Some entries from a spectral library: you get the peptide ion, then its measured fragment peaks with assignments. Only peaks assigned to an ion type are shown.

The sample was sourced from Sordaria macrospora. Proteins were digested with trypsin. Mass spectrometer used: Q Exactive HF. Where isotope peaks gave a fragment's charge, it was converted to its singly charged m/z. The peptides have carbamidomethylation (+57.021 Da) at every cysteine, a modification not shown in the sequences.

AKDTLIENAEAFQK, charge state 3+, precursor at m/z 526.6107
120.081 [100.0] immonium F
129.103 [88.6] y1-H2O
130.087 [24.8] y1-NH3
147.113 [38.8] y1
183.113 [4.0] b2-NH3
200.140 [14.2] b2
257.161 [19.3] y2-H2O
258.144 [25.1] y2-NH3
272.125 [13.0] AEA internal
275.172 [23.1] y2
312.157 [17.2] DTL-H2O internal
315.167 [10.3] b3
330.169 [4.1] DTL internal
347.170 [4.1] AFQ internal
416.213 [8.8] b4
422.240 [17.9] y3
443.248 [4.8] DTLI internal
458.260 [3.0] KDTL internal
493.278 [47.0] y4
501.303 [5.3] a5
511.285 [5.3] b5-H2O
529.298 [34.9] b5
604.310 [11.7] y5-H2O
622.321 [21.6] y5
624.373 [3.5] b6-H2O
642.383 [11.1] b6
693.356 [11.9] y6
807.401 [11.7] y7
936.448 [8.1] y8
Estimated confidence: confident

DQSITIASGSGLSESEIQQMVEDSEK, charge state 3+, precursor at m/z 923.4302
197.129 [4.0] IT-H2O internal
199.072 [17.1] SE-H2O internal
201.124 [9.2] SI internal
215.139 [14.2] IT internal
216.097 [4.1] a2
217.082 [14.0] SE internal
226.083 [11.2] b2-H2O
227.066 [17.5] b2-NH3
229.119 [2.5] VE internal
231.115 [1.8] MV internal
242.150 [10.8] IQ internal
244.093 [62.9] b2
258.145 [9.0] y2-H2O
276.155 [4.4] y2
284.162 [15.7] SIT-H2O internal
302.172 [9.2] SIT internal
313.115 [100.0] b3-H2O
331.125 [31.8] b3
363.188 [34.3] y3
426.200 [35.7] b4-H2O
444.210 [3.2] b4
478.217 [40.8] y4
499.253 [3.1] EIQQ internal
527.247 [20.4] b5-H2O
545.257 [10.2] b5
589.245 [9.9] y5-H2O
607.257 [56.5] y5
640.331 [15.6] b6-H2O
658.341 [2.8] b6
689.305 [3.0] y6-NH3
706.324 [46.9] y6
711.365 [3.9] b7-H2O
819.353 [2.5] y7-H2O
837.364 [51.9] y7
947.412 [3.5] y8-H2O
948.396 [17.8] y8-NH3
965.423 [34.2] y8
1075.469 [4.0] y9-H2O
1076.457 [36.2] y9-NH3
1093.476 [36.1] y9
1103.499 [3.3] y21-H2O^2
1206.570 [18.9] y10
1335.604 [3.1] y11
1422.638 [14.7] y12
Estimated confidence: confident

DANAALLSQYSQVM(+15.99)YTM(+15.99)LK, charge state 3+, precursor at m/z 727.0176
157.133 [12.7] AL-CO internal
158.092 [11.9] AN-CO internal
159.076 [67.6] a2
169.061 [10.0] b2-H2O
185.129 [12.2] AL internal
186.087 [38.8] AN internal
187.071 [58.5] b2
216.099 [100.0] SQ internal
251.104 [7.8] YS internal
256.165 [15.6] AAL internal
257.125 [28.4] ANA internal
260.197 [26.6] y2
301.115 [64.7] b3
372.153 [61.5] b4
379.161 [12.5] SQY internal
407.231 [15.2] y3
426.162 [16.6] b5-NH3
443.189 [39.5] b5
508.281 [15.1] y4
539.245 [11.6] b6-NH3
556.268 [29.1] b6
607.344 [9.3] y5-CH4SO
652.327 [13.0] b7-NH3
669.354 [11.8] b7
671.340 [17.2] y5
754.377 [39.6] y6-CH4SO
818.375 [57.2] y6
853.447 [36.0] y7-CH4SO
917.451 [15.2] y7
1132.533 [28.1] y9
Estimated confidence: confident